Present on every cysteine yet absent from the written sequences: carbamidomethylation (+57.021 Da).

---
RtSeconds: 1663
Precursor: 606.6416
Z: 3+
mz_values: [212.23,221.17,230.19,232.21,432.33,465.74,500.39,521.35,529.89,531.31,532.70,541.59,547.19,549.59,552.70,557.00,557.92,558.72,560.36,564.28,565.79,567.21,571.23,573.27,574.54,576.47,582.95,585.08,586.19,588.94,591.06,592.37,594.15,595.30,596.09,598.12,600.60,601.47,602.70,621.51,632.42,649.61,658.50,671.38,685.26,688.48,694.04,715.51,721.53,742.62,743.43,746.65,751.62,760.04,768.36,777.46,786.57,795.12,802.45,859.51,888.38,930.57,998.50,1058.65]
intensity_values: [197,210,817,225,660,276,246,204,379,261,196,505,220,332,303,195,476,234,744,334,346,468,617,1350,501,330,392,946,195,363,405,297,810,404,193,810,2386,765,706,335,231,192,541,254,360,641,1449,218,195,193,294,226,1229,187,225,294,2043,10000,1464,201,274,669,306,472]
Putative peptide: TKSDAEQQKNQQSLGR
Reliability: very high, 99%
Precursor error: +0.1 ppm
Intensity explained: 61%
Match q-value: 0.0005
Residues the ladder does not order: D4-A5, Q12-L14, G15-R16
Matched peaks:
ion	m/z
y14++	795.12
prec-H2O+++	600.60
y7	802.45
y12++ or b12++	694.04
y15+++	573.27
y13++	751.62
y10-H2O++	585.08
b2	230.19
y10++	594.15
y5	560.36
y8	930.57
y6	688.48
y11++	658.50
y9	1058.65
b10++	565.79
b9-H2O	998.50
y8++	465.74
b8	888.38
y6-NH3	671.38
b6	632.42
y2	232.21

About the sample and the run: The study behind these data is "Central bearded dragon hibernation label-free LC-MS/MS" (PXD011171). Material from Pogona vitticeps was analysed. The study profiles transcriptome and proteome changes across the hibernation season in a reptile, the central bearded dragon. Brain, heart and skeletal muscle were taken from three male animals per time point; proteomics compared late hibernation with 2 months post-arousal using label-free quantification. The peptides result from digestion with trypsin. Spectrometer: Orbitrap Fusion Lumos. Fragment tolerance: 0.5 m/z.